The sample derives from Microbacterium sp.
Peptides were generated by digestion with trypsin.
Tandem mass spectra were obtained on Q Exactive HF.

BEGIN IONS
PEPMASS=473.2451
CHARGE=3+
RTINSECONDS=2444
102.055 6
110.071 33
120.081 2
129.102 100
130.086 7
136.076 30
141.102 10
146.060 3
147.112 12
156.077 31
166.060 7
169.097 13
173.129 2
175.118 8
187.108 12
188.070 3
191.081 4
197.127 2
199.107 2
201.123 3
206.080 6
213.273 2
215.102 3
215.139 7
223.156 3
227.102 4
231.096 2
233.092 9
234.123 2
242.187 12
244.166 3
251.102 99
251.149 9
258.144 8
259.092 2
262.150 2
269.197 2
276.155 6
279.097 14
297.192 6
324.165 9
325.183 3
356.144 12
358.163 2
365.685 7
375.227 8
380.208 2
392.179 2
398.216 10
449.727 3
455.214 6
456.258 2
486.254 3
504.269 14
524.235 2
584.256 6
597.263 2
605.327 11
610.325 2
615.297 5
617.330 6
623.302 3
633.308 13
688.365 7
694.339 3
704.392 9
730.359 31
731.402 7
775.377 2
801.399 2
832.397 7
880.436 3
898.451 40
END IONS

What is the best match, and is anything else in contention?
DYLKPAPEEVEK
Assignment confidence: 0.99

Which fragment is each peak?
147.112: y1, 276.155: y2, 375.227: y3, 504.269: y4, 633.308: y5, 730.359: y6, 365.685: y6^2+, 801.399: y7, 898.451: y8, 449.727: y8^2+, 279.097: b2, 392.179: b3, 617.330: b5, 688.365: b6, 129.102: y1-H2O, 130.086: y1-NH3, 258.144: y2-H2O, 486.254: y4-H2O, 615.297: y5-H2O, 880.436: y8-H2O, 251.102: a2, 141.102: PA-CO internal, 169.097: PA internal, 199.107: PE-CO internal, 227.102: PE internal, 231.096: EE-CO internal, 242.187: LK internal, 259.092: EE internal, 297.192: KPA internal, 356.144: PEE internal, 358.163: EEV internal, 455.214: PEEV internal, 524.235: PAPEE internal, 584.256: PEEVE internal, 623.302: PAPEEV internal, 102.055: Imm-E, 136.076: Imm-Y